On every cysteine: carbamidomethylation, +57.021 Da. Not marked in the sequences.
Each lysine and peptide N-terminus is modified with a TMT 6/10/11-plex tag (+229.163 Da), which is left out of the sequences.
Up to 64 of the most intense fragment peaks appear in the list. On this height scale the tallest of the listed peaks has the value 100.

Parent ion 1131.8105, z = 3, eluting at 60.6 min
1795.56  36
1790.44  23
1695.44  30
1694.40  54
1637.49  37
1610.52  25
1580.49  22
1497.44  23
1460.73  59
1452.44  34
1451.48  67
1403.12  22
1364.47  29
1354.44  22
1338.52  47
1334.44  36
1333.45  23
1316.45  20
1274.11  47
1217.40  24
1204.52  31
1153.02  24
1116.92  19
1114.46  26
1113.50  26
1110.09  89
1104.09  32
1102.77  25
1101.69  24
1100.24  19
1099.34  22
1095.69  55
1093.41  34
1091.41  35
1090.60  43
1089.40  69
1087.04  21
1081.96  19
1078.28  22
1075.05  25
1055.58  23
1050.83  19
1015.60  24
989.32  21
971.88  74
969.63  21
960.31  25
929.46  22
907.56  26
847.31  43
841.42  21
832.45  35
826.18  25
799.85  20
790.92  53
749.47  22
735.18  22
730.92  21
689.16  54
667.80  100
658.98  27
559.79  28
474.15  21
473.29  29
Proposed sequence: SEQDHYETDYTTGGESCDELEEDWIR (confidence 99%)
Mods: only the fixed ones
Cleavages seen: 20 of 25
Source protein: Occludin (ocln, C5JA71)
Protein positions: 393-418
Measured neutral mass: 3392.410 Da
Order taken from the database: S1-D4, T8-D9, W24-I25
Peak annotations: 559.79 [b7^2+]; 667.80 [b9^2+]; 689.16 [b4]; 749.47 [b10^2+]; 799.85 [b11^2+]; 826.18 [b5]; 847.31 [y6]; 907.56 [b14^2+]; 960.31 [y7]; 971.88 [b15^2+]; 989.32 [b6]; 1015.60 [b16^2+]; 1089.40 [y8]; 1095.69 [b17^2+]; 1153.02 [b18^2+]; 1204.52 [y9]; 1217.40 [b19^2+]; 1274.11 [b20^2+]; 1316.45 [b9-H2O]; 1334.44 [b9]; 1338.52 [b21^2+]; 1364.47 [y10]; 1403.12 [b22^2+]; 1451.48 [y11]; 1452.44 [y11 13C]; 1460.73 [b23^2+]; 1497.44 [b10]; 1580.49 [y12]; 1610.52 [b25^2+]; 1637.49 [y13]; 1694.40 [y14]; 1695.44 [y14 13C]; 1795.56 [y15]

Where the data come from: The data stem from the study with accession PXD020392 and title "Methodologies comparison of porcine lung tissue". The sample analysed here came from Sus scrofa domesticus. Digestion enzyme: trypsin. For these measurements the instrument was Orbitrap Fusion Lumos and fragmentation was done by CID. Low-resolution MS/MS; allow 0.5 m/z on fragment masses.